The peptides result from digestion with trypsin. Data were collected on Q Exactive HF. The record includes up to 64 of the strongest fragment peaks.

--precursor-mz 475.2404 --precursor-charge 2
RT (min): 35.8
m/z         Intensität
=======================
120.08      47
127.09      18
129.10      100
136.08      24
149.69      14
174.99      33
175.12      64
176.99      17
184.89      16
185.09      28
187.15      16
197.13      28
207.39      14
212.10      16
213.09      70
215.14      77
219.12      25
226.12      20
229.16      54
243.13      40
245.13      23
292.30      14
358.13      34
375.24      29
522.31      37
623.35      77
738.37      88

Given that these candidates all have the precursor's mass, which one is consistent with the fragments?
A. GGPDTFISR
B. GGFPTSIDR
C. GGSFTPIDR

It is A, GGPDTFISR.

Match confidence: 99%
Peak labels: y1 175.12, y3 375.24, y4 522.31, y5 623.35, y6 738.37, b3 212.10, y2-NH3 245.13, imm F 120.08